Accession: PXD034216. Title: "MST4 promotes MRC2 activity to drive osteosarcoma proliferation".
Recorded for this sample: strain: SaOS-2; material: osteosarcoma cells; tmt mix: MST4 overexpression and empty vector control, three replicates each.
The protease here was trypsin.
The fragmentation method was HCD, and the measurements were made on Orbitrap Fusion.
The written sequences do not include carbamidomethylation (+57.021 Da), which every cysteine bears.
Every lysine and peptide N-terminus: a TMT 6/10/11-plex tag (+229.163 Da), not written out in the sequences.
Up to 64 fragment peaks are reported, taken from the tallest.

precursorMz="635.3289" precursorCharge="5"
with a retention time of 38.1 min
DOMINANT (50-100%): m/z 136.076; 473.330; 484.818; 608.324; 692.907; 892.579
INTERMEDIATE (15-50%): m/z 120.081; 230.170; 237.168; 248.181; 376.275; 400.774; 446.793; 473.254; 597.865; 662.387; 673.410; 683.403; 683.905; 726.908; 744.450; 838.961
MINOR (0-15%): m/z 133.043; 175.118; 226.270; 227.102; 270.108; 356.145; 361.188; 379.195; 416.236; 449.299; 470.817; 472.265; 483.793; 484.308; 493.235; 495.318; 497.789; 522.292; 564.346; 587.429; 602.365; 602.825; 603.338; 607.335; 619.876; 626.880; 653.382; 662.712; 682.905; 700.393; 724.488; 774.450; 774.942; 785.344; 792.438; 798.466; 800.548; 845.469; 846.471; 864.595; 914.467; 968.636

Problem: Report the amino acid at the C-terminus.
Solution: Lysine, K.

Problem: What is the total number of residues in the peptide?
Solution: Residues: 23.

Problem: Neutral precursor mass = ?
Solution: Take the m/z, subtract 1.00728, multiply what remains by 5, and you get 3171.608 Da.

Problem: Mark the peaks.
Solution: 376.275 is y1 +K | 473.330 is y2 +P | 237.168 is y2++ | 602.365 is y3 +E | 673.410 is y4 +A | 744.450 is y5 +A | 587.429 is b1 +K | 800.548 is b4 +AAA | 400.774 is b4++ | 449.299 is b5++ +P | 968.636 is b6 +A | 484.818 is b6++ | 597.865 is b8++ +PE | 662.387 is b9++ +E | 726.908 is b10++ +E | 792.438 is b11++ +M | 914.467 is b13++ +DE | 653.382 is b9-H2O++ | 356.145 is internal-PEE | 133.043 is Imm-C(cam) | 230.170 is tag ion

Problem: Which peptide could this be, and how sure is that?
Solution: KAAAPAPEEEMDECEQALAAEPK, probability 99%

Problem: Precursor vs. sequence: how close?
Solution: Calculated m/z: 635.3280; error: +1.4 ppm.

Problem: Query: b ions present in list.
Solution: b1, b4, b5, b6, b8, b9, b10, b11 and b13.

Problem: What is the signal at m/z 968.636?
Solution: m/z 968.636, ion b6, the first 6 residues (KAAAPA), charge 1+.

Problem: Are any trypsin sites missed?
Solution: 1 in total, after K1.